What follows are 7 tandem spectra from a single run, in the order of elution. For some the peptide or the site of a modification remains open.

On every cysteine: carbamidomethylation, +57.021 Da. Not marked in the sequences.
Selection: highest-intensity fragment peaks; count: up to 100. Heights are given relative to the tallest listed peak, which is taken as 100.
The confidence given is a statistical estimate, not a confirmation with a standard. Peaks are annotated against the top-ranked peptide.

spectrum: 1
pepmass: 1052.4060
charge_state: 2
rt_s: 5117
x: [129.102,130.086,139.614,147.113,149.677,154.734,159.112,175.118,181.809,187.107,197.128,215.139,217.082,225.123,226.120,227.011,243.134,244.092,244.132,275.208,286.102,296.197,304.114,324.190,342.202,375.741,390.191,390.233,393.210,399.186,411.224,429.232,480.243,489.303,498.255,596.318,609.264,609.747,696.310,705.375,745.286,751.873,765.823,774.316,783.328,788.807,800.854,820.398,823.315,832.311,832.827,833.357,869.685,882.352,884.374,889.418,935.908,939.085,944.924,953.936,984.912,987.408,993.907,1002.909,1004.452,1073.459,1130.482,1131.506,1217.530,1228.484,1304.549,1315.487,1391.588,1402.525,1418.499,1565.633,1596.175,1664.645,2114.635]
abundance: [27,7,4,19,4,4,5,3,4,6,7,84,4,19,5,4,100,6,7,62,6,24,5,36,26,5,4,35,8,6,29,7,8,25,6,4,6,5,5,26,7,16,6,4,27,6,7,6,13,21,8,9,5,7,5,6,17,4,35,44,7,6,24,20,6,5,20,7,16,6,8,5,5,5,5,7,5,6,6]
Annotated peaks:
243.134 → b2
215.139 → a2
275.208 → y2
324.190 → b3-H2O
390.233 → y3
411.224 → b4-H2O
129.102 → y1-H2O
705.375 → y6
342.202 → b3
489.303 → y4
832.311 → y16-H3PO4++
1002.909 → parent-H3PO4++
147.113 → y1
225.123 → b2-H2O
130.086 → y1-NH3
429.232 → b4
745.286 → y14-H3PO4++
889.418 → y8-H3PO4
820.398 → y7
987.408 → y8
1004.452 → y9-H3PO4
788.807 → y15-H3PO4++
498.255 → b5-H2O
1228.484 → y11-H3PO4
187.107 → int VS
1402.525 → y13-H3PO4
1315.487 → y12-H3PO4
159.112 → int VS-CO
217.082 → int SE
Best match: ELVSSSSSGS(ph)DS(ph)DSEVDKK selected as M+1 0.50; alternatively ELVSSSSS(ph)GSDS(ph)DSEVDKK selected as M+1 0.30; alternatively ELVSSSS(ph)SGSDS(ph)DSEVDKK selected as M+1 0.10
Localization is not certain.

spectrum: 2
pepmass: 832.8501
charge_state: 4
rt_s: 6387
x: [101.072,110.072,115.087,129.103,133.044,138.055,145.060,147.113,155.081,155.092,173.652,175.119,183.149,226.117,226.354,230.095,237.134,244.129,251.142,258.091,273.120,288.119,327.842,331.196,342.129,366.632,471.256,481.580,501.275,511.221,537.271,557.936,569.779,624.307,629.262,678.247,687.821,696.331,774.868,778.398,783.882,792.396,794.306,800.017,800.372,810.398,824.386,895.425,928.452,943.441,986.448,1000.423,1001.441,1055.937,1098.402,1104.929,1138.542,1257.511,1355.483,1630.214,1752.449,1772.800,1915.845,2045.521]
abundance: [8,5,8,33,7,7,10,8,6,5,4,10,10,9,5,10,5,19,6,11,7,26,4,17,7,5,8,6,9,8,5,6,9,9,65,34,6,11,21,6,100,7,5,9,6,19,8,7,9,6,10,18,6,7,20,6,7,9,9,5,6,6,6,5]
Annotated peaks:
629.262 → y12-H3PO4++
678.247 → y12++
129.103 → y1-H2O
1098.402 → y10
244.129 → b2
1000.423 → y10-H3PO4
331.196 → y3
696.331 → b14-H3PO4++
986.448 → b19++
1355.483 → y12
569.779 → b11++
1257.511 → y12-H3PO4
226.117 → b2-H2O
147.113 → y1
101.072 → immonium Q
471.256 → y5-H3PO4
273.120 → int SGQ
133.044 → immonium C(cam)
1138.542 → b11
794.306 → y7-NH3
110.072 → immonium H
Best match: KDPAFGGKHEAPSS(ph)PISGQPCGDDQNAS(ph)PSK selected as M+2 0.60; alternatively KDPAFGGKHEAPS(ph)SPISGQPCGDDQNAS(ph)PSK selected as M+2 0.15; alternatively KDPAFGGKHEAPSSPIS(ph)GQPCGDDQNAS(ph)PSK selected as M+2 0.10
Localization is not certain.

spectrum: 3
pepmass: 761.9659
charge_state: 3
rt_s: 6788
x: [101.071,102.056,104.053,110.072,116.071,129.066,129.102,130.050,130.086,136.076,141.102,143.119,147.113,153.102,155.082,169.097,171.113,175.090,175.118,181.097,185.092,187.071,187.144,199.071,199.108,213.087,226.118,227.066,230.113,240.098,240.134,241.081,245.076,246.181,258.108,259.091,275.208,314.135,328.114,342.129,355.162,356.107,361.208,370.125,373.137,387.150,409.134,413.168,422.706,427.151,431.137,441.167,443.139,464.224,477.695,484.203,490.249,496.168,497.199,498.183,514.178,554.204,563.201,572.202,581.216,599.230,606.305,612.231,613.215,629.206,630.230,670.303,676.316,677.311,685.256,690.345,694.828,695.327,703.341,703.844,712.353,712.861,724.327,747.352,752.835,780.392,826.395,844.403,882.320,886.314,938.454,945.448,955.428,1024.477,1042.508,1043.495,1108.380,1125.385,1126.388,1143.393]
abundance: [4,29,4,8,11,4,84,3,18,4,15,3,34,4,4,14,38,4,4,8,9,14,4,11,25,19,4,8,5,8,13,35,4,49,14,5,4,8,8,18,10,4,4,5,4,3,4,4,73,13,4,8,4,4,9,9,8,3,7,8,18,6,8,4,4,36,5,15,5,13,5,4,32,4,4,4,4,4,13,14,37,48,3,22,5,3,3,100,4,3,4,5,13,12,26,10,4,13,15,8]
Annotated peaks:
844.403 → y8
129.102 → y1-H2O
422.706 → y8++
246.181 → y2
171.113 → int PT-CO
599.230 → int PAGEED
241.081 → b2-NH3
147.113 → y1
676.316 → y6
102.056 → immonium E
1042.508 → y10
199.108 → int PT
747.352 → y7
213.087 → int DP
130.086 → y1-NH3
342.129 → int EDP
612.231 → b6-H2O
141.102 → int PA-CO
169.097 → int PA
258.108 → b2
187.071 → int EG
355.162 → int PAGE
484.203 → int PAGEE
185.092 → int DP-CO
227.066 → int ED-H2O
498.183 → b5-NH3
490.249 → y4
181.097 → int PT-H2O
240.098 → b2-H2O
314.135 → int DPT
497.199 → b5-H2O
230.113 → a2
613.215 → b6-NH3
370.125 → b3-NH3
945.448 → y9
630.230 → b6
259.091 → int EE
129.066 → int GA
101.071 → a1
431.137 → int GEED
245.076 → int ED
226.118 → int PAG
373.137 → int EGAD
464.224 → y9-H2O++
361.208 → y3
387.150 → b3
826.395 → y8-H2O
Best match: QEEGADAS(ph)EEDPTPAGEEDVK selected as M+1 0.98
PTMs: phosphorylation on S8
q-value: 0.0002

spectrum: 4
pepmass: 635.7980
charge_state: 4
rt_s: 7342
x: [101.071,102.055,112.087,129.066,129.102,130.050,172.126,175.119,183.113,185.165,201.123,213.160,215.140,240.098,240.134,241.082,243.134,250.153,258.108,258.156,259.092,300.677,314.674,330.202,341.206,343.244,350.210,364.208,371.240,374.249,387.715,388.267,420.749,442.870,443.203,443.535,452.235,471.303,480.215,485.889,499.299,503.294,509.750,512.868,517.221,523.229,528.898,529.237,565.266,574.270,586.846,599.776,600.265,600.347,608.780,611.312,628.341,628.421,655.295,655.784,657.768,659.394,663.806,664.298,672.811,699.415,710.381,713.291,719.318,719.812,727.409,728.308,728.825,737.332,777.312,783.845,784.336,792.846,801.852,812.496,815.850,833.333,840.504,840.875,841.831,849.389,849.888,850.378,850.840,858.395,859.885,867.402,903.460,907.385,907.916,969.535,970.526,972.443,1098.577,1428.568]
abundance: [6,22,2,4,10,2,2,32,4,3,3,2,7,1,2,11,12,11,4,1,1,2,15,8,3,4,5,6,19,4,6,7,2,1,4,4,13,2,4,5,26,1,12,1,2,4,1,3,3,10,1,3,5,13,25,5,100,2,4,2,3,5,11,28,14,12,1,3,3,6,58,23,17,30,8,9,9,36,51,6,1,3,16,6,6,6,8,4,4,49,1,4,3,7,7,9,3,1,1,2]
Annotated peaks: no ion series assigned
Best match: unassigned

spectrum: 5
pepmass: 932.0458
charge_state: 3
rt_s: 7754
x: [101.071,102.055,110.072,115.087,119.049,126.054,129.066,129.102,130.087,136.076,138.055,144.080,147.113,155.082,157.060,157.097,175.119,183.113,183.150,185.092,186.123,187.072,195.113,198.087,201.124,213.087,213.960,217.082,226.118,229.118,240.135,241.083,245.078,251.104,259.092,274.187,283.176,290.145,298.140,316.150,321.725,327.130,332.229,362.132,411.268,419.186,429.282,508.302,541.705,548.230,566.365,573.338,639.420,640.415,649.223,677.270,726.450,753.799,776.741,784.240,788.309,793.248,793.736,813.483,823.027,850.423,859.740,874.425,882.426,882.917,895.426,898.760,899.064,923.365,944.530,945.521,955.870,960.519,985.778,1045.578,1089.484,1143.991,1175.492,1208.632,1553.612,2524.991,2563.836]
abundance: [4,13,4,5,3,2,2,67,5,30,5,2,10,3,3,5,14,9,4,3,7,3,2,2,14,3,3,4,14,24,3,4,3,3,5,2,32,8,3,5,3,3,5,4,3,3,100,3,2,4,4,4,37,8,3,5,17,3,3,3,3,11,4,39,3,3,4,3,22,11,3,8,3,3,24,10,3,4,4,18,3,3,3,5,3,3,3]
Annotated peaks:
429.282 → y4
129.102 → y1-H2O
813.483 → y8
639.420 → y6
283.176 → int PGK
136.076 → immonium Y
229.118 → b2
944.530 → y9
1045.578 → y10
726.450 → y7
201.124 → a2
102.055 → immonium E
882.917 → y16-H3PO4++
793.248 → b13++
147.113 → y1
186.123 → int GK
157.097 → int SP-CO
316.150 → b3
130.087 → y1-NH3
332.229 → y3
1208.632 → y11
217.082 → int SE
110.072 → immonium H
784.240 → b13-H2O++
155.082 → int PG
411.268 → y4-H2O
245.078 → int ED
185.092 → int SP
298.140 → b3-H2O
Best match: LDSSEM(ox)DHS(ph)ENEDYTMSSPLPGKK selected as M+1 0.85; alternatively LDSS(ph)EM(ox)DHSENEDYTMSSPLPGKK selected as M+1 0.10
Localization is not certain.
PTMs: oxidation on M6 and phosphorylation on S9

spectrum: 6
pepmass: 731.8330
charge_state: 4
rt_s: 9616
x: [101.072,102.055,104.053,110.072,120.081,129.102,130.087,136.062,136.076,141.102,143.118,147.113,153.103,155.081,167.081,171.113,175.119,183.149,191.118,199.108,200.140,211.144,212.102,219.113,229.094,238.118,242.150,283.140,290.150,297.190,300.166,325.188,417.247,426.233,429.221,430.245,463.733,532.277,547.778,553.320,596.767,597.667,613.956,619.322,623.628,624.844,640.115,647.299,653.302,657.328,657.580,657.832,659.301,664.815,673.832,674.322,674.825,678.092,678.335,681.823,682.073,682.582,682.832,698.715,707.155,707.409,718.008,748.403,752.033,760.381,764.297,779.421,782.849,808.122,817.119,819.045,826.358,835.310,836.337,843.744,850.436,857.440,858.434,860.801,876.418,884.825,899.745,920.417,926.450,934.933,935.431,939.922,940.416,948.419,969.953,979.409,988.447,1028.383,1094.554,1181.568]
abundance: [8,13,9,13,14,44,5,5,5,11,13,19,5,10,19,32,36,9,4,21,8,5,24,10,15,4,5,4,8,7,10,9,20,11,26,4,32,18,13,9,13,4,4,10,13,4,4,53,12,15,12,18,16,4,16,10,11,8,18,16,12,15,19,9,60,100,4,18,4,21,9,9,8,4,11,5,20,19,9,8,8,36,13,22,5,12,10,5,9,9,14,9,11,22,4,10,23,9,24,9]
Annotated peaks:
647.299 → y5
857.440 → y7
175.119 → y1
463.733 → y8-H3PO4++
171.113 → a2
429.221 → y7++
1094.554 → y10-H3PO4
199.108 → b2
760.381 → y6
417.247 → y3
532.277 → y4
935.431 → y17-H3PO4++ M+1
110.072 → immonium H
596.767 → y10++
102.055 → immonium E
547.778 → y10-H3PO4++
426.233 → b4
926.450 → y8-H3PO4
1181.568 → y11-H3PO4
104.053 → immonium M
934.933 → y17-H3PO4++
325.188 → int PNL
430.245 → b8-H3PO4++
Best match: TPNLVKHS(ph)PSEDKMSPAS(ph)PIDDIER selected as M+1 0.95
PTMs: phosphorylation on S8 and phosphorylation on S18
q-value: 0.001

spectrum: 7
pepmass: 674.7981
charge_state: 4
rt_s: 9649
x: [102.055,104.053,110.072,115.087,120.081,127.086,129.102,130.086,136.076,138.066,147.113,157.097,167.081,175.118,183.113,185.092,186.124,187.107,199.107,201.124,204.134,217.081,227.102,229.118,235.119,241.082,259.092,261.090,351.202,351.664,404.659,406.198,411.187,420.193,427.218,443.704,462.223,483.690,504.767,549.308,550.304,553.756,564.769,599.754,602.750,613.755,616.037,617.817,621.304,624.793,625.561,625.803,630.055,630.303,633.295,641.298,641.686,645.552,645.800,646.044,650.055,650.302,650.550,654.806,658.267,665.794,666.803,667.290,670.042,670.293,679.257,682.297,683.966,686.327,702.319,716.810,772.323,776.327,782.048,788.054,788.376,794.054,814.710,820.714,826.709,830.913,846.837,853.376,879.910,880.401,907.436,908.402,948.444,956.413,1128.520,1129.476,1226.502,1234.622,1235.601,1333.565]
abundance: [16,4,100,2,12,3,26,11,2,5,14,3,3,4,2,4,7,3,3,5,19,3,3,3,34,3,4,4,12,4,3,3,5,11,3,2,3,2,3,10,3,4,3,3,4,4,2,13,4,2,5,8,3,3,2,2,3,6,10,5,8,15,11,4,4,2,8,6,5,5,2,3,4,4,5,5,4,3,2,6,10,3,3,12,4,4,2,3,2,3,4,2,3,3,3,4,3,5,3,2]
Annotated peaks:
110.072 → immonium H
235.119 → b2
129.102 → y1-H2O
204.134 → y2
102.055 → immonium E
650.302 → parent-H3PO4++++ M+1
147.113 → y1
617.817 → y11-H3PO4++
120.081 → immonium F
351.202 → y3
420.193 → b7-H3PO4++
130.086 → y1-NH3
650.550 → parent-H3PO4++++ M+2
549.308 → y5
650.055 → parent-H3PO4++++
666.803 → y11++
186.124 → y2-H2O
670.293 → parent-NH3++++
201.124 → int SL
1234.622 → y11-H3PO4
670.042 → parent-H2O++++
830.913 → y15-H3PO4++
553.756 → y9++
185.092 → int PS
167.081 → int PS-H2O
853.376 → y21+++
227.102 → int EP
187.107 → y2-NH3
404.659 → b6++
504.767 → y9-H3PO4++
199.107 → int PT
217.081 → int ES
427.218 → int EPSL
157.097 → int PS-CO
633.295 → b11-H3PO4++
183.113 → int SL-H2O
136.076 → immonium Y
879.910 → y15++
Best match: HPSYRS(ph)EPSLEPESFRS(ph)PTFGK selected as M+1 0.35; alternatively HPS(ph)YRSEPSLEPESFRS(ph)PTFGK selected as M+1 0.25; alternatively HPSYRS(ph)EPSLEPES(ph)FRSPTFGK selected as M+1 0.15; alternatively HPS(ph)YRSEPSLEPES(ph)FRSPTFGK selected as M+1 0.10
Localization is not certain.

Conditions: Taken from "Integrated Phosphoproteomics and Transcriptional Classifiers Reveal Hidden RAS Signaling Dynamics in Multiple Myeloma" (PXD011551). Sample from Homo sapiens. Conditions of this sample: health: multiple myeloma; strain: AMO-1; extract: phosphopeptide enrichment (Fe3+-IMAC). The digest was prepared with trypsin. Mass spectrometer: Q Exactive Plus. Fragmentation method: HCD.